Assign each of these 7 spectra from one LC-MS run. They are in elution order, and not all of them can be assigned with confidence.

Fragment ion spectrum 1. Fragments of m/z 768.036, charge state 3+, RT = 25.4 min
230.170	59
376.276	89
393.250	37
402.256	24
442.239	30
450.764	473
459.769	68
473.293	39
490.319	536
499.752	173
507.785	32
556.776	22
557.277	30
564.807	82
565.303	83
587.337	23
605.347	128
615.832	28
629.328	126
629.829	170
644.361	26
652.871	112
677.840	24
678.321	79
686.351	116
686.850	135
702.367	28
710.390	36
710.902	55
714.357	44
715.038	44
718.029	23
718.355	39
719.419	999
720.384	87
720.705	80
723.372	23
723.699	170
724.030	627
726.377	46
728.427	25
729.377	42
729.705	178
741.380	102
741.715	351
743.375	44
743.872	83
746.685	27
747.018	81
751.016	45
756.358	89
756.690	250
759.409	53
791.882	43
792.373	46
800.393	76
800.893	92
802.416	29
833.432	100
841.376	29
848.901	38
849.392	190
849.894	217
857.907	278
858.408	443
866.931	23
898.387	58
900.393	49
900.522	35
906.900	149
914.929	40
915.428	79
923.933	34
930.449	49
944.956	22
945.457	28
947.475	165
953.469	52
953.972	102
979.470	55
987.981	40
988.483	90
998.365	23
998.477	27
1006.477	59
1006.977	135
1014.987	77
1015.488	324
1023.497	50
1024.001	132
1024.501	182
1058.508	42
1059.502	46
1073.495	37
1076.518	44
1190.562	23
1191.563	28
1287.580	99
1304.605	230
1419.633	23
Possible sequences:
- [TMT6plex]-S[Phospho]K[TMT6plex]EDNNENNNDNK[TMT6plex] | 99%
Elemental formula: C81[13C]12H152N24[15N]3O38P; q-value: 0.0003
Peak annotations: 230.17: cleaved tag | 376.28: y1 | 393.25: b3-H3PO4++ | 442.24: b3++ | 450.76: b4-H3PO4++ | 473.29: y2-NH3 | 490.32: y2 | 499.75: b4++ | 507.79: b5-H3PO4++ | 556.78: b5++ | 557.28: b5++ iso1 | 564.81: b6-H3PO4++ | 565.30: b6-H3PO4++ iso1 | 587.34: y3-H2O | 605.35: y3 | 629.33: b7-H3PO4++ | 629.83: b7-H3PO4++ iso1 | 678.32: b7++ | 686.35: b8-H3PO4++ | 686.85: b8-H3PO4++ iso1 | 702.37: y4-NH3 | 743.38: b9-H3PO4++ | 800.39: b10-H3PO4++ | 800.89: b10-H3PO4++ iso1 | 833.43: y5 | 857.91: b11-H3PO4++ | 858.41: b11-H3PO4++ iso1 | 898.39: b11-NH3++ | 900.52: b4-H3PO4 | 906.90: b11++ | 914.93: b12-H3PO4++ | 915.43: b12-H3PO4++ iso1 | 930.45: y6-NH3 | 944.96: y12-NH3++ | 945.46: y12-NH3++ iso1 | 947.48: y6 | 953.47: y12++ | 953.97: y12++ iso1 | 1058.51: y7-H2O | 1059.50: y7-H2O iso1 | 1076.52: y7 | 1190.56: y8 | 1191.56: y8 iso1 | 1287.58: y9-NH3 | 1304.61: y9 | 1419.63: y10

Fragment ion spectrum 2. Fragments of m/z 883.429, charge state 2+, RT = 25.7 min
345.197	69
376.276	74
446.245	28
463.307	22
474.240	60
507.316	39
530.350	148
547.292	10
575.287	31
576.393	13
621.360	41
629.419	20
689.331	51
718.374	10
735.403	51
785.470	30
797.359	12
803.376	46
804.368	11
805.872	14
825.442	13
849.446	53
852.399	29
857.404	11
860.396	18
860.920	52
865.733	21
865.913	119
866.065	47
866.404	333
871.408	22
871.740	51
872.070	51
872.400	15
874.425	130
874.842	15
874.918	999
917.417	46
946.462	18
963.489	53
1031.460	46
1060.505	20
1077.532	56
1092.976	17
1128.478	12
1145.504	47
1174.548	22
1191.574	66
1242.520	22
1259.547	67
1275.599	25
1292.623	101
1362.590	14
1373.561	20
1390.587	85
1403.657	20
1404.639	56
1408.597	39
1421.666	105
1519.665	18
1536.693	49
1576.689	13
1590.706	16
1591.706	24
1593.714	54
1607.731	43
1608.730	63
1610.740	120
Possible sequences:
- [TMT6plex]-DETNNNNNNMK[TMT6plex] | 99%
Elemental formula: C64[13C]8H118N20[15N]2O27S; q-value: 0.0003
Peak annotations: 345.20: b1 | 376.28: y1 | 446.25: a2 | 474.24: b2 | 507.32: y2 | 547.29: a3 | 575.29: b3 | 621.36: y3 | 689.33: b4 | 718.37: y4-NH3 | 735.40: y4 | 803.38: b5 | 849.45: y5 | 874.43: parent-H2O++ | 874.92: parent-NH3++ | 917.42: b6 | 946.46: y6-NH3 | 963.49: y6 | 1031.46: b7 | 1060.51: y7-NH3 | 1077.53: y7 | 1128.48: b8-NH3 | 1145.50: b8 | 1174.55: y8-NH3 | 1191.57: y8 | 1242.52: b9-NH3 | 1259.55: b9 | 1275.60: y9-NH3 | 1292.62: y9 | 1362.59: a10 | 1373.56: b10-NH3 | 1390.59: b10 | 1403.66: y10-H2O | 1404.64: y10-NH3 | 1421.67: y10

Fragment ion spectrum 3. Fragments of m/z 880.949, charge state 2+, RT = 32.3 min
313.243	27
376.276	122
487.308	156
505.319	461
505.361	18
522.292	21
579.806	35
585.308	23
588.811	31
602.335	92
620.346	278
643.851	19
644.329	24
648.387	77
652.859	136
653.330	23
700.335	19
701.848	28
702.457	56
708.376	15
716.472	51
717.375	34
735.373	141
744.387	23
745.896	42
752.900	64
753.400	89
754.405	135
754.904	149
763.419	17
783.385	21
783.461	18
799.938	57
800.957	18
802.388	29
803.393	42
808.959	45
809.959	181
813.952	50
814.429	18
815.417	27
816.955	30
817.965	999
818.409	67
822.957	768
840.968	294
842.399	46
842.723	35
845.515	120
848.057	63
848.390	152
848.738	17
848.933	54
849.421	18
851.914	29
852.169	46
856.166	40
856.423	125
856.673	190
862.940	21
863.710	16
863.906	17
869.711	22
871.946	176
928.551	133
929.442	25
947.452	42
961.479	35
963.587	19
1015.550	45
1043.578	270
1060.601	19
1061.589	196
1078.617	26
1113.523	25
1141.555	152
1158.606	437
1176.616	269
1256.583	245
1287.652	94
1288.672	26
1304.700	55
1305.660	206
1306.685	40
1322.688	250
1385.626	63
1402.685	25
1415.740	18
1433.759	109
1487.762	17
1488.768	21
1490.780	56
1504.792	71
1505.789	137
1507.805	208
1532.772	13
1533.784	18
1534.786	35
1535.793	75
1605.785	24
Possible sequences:
- [TMT6plex]-EK[TMT6plex]ET[Phospho]DDEK[TMT6plex] | 99%
Elemental formula: C63[13C]12H125N13[15N]3O29P; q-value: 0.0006
Peak annotations: 376.28: y1 | 487.31: y2-H2O | 505.32: y2 | 522.29: b5-H3PO4++ | 579.81: b6-H3PO4++ | 602.34: y3-H2O | 620.35: y3 | 644.33: b7-H3PO4++ | 652.86: y7-H3PO4++ | 701.85: y7++ | 716.47: b2 | 735.37: y4 | 818.41: y5-H3PO4 | 845.52: b3 | 871.95: parent-H2O++ | 928.55: b4-H3PO4 | 947.45: y6-H3PO4 | 1043.58: b5-H3PO4 | 1141.56: b5 | 1158.61: b6-H3PO4 | 1256.58: b6 | 1287.65: b7-H3PO4 | 1304.70: y7-H3PO4 | 1385.63: b7 | 1402.69: y7

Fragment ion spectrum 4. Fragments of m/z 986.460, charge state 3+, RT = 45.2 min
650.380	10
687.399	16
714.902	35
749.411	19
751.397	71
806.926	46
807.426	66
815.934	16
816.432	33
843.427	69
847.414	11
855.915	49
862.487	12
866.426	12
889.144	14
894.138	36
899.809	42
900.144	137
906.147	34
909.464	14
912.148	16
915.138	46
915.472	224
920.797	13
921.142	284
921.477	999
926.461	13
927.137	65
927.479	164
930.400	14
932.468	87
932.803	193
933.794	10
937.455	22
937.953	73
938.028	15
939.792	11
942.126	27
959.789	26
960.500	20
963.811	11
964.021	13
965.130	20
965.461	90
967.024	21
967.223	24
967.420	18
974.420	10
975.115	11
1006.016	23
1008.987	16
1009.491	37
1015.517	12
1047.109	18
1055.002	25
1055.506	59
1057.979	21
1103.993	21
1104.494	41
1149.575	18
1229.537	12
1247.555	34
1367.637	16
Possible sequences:
- [TMT6plex]-NNRNDK[TMT6plex]VES[Phospho]DS[Phospho]TIDNM[Oxidation]NK[TMT6plex] | 55%
- [TMT6plex]-NNRNDK[TMT6plex]VES[Phospho]DST[Phospho]IDNM[Oxidation]NK[TMT6plex] | 30%
Same sequence; the site is what is uncertain.
Peak annotations (best match): 650.38: b7++ | 687.40: y4-CH4SO | 714.90: b8++ | 749.41: b9-H3PO4++ | 751.40: y4 | 806.93: b10-H3PO4++ | 807.43: b10-H3PO4++ iso1 | 843.43: b5 | 855.92: b10++ | 866.43: y5 | 930.40: b11-H2O++ | 965.13: parent-CH4SO+++ | 1008.99: y13-H3PO4++ | 1009.49: y13-H3PO4++ iso1 | 1055.00: b14-H3PO4++ | 1055.51: b14-H3PO4++ iso1 | 1057.98: y13++ | 1103.99: b14++ | 1104.49: b14++ iso1 | 1149.58: y8-H3PO4 | 1229.54: y8-H2O | 1247.56: y8

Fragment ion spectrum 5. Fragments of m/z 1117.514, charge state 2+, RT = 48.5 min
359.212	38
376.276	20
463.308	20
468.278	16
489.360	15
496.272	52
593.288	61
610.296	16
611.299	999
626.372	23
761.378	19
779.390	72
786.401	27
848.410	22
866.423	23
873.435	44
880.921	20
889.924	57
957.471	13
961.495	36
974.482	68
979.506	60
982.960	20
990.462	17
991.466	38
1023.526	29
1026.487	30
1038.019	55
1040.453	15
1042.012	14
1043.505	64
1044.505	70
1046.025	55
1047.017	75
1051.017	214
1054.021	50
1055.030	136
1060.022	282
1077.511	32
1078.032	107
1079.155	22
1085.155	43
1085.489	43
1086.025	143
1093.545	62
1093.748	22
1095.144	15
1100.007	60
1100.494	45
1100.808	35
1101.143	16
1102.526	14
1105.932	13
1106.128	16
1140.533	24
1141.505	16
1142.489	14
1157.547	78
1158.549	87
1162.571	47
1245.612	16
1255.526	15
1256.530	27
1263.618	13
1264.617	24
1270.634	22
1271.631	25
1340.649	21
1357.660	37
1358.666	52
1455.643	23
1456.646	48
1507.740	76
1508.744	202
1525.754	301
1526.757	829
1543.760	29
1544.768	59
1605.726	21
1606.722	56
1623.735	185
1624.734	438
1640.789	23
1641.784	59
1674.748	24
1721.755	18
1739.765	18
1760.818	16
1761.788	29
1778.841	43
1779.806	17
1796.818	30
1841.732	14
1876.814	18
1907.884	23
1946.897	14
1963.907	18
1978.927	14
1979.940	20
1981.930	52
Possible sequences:
- [TMT6plex]-EHDPASINS[Phospho]TSC[Carbamidomethyl]YSK[TMT6plex] | 98%
Elemental formula: C85[13C]8H147N22[15N]2O35PS; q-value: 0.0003
Peak annotations: 359.21: b1 | 376.28: y1 | 463.31: y2 | 468.28: a2 | 496.27: b2 | 593.29: b3-H2O | 611.30: b3 | 626.37: y3 | 761.38: b5-H2O | 779.39: b5 | 786.40: y4 | 848.41: b6-H2O | 866.42: b6 | 873.44: y5 | 961.50: b7-H2O | 974.48: y6 | 979.51: b7 | 1043.51: y7-H3PO4 | 1044.51: y7-H3PO4 iso1 | 1093.55: b8 | 1157.55: y8-H3PO4 | 1158.55: y8-H3PO4 iso1 | 1162.57: b9-H3PO4 | 1255.53: y8 | 1263.62: b10-H3PO4 | 1270.63: y9-H3PO4 | 1271.63: y9-H3PO4 iso1 | 1357.66: y10-H3PO4 | 1358.67: y10-H3PO4 iso1 | 1455.64: y10 | 1525.75: y12-H3PO4 | 1605.73: y12-H2O | 1623.74: y12 | 1640.79: y13-H3PO4 | 1841.73: b14-NH3

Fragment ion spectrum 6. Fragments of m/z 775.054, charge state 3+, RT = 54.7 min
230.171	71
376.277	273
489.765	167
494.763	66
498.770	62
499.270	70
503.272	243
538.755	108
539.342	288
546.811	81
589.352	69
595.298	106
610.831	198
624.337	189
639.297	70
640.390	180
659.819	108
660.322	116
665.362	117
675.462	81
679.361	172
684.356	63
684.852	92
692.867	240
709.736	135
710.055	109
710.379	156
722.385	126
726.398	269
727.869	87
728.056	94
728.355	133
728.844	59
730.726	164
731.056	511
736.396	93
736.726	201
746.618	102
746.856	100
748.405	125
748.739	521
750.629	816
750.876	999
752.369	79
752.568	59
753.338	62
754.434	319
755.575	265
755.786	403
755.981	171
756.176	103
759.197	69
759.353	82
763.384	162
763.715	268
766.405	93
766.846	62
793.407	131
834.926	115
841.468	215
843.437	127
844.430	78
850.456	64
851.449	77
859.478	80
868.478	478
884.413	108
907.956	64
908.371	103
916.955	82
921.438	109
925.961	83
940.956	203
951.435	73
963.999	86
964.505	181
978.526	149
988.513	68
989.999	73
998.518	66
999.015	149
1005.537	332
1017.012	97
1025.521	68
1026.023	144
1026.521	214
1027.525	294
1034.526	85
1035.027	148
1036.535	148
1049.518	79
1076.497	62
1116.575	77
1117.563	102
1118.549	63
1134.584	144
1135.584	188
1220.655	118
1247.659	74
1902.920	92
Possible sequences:
- [TMT6plex]-S[Phospho]IENSVHLEHNNTYK[TMT6plex] | 98%
Elemental formula: C92[13C]8H158N25[15N]2O34P; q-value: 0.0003
Peak annotations: 230.17: cleaved tag | 376.28: y1 | 489.77: b7-H3PO4++ | 494.76: y6-NH3++ | 503.27: y6++ | 538.76: b7++ | 539.34: y2 | 595.30: b8++ | 610.83: b9-H3PO4++ | 624.34: y8++ | 639.30: b3 | 640.39: y3 | 659.82: b9++ | 660.32: b9++ iso1 | 679.36: b10-H3PO4++ | 684.36: y9-NH3++ | 684.85: y9-NH3++ iso1 | 692.87: y9++ | 728.36: b10++ | 753.34: b4 | 754.43: y4 | 793.41: b12-H3PO4++ | 841.47: b6-H3PO4 | 851.45: y5-NH3 | 868.48: y5 | 921.44: b6-H2O | 964.00: y14++ | 964.51: y14++ iso1 | 978.53: b7-H3PO4 | 988.51: y6-NH3 | 1005.54: y6 | 1076.50: b7 | 1116.58: y7-H2O | 1117.56: y7-NH3 | 1134.58: y7 | 1135.58: y7 iso1 | 1220.66: b9-H3PO4 | 1247.66: y8

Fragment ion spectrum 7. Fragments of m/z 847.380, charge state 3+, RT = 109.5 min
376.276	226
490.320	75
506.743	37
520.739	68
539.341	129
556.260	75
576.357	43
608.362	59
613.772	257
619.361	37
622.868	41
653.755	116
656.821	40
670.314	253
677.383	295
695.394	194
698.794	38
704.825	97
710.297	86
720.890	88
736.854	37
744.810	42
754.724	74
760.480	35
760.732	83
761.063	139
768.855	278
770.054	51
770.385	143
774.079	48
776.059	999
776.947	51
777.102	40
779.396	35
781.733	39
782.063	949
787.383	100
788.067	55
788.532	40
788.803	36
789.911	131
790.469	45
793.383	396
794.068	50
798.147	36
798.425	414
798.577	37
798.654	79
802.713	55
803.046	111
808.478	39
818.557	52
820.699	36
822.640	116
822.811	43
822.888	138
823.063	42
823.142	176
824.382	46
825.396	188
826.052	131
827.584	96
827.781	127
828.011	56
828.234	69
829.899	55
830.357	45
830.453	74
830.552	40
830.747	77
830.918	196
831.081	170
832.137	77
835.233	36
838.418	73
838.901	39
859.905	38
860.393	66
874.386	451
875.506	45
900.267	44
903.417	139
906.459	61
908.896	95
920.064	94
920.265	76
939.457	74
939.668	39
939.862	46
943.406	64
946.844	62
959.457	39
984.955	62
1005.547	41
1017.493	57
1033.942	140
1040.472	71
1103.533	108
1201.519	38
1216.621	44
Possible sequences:
- [TMT6plex]-SM[Oxidation]EYFHADIS[Phospho]QISS[Phospho]YK[TMT6plex] | 85%
- [TMT6plex]-SM[Oxidation]EYFHADIS[Phospho]QIS[Phospho]SYK[TMT6plex] | 10%
Same sequence; the site is what is uncertain.
Elemental formula: C101[13C]8H166N22[15N]2O39P2S; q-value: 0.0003
Peak annotations (best match): 376.28: y1 | 520.74: b6++ | 539.34: y2 | 556.26: b7++ | 608.36: y3-H3PO4 | 613.77: b8++ | 670.31: b9++ | 695.39: y4-H3PO4 | 704.83: b10-H3PO4++ | 744.81: b10-H2O++ | 768.86: b11-H3PO4++ | 770.39: y11-H3PO4++ | 793.38: y4 | 808.48: y5-H3PO4 | 825.40: b12-H3PO4++ | 826.05: parent-CH4SO+++ | 874.39: b12++ | 903.42: b5 | 906.46: y5 | 908.90: b13-H2O++ | 1017.49: y6-NH3 | 1033.94: b15-H3PO4++ | 1040.47: b6 | 1103.53: y7-H3PO4 | 1201.52: y7 | 1216.62: y8-H3PO4

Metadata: The origin of the sample is Plasmodium falciparum 3D7. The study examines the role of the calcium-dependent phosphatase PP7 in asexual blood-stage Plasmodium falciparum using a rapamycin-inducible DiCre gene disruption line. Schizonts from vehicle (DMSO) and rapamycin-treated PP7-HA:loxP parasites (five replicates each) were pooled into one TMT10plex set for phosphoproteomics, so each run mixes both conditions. Sample details: strain: 3D7 DiCre PP7-HA:loxP; material: schizonts (saponin-lysed parasite pellet); medium: RPMI 1640 with Albumax II in human erythrocytes; extract: SMOAC phosphopeptide enrichment, basic reversed-phase fractionation; tmt channels: vehicle (DMSO) vs rapamycin-induced PP7 disruption, 5 each; fraction: fraction 4. The digesting enzyme was trypsin. For these measurements the instrument was Orbitrap Eclipse and fragmentation was done by CID.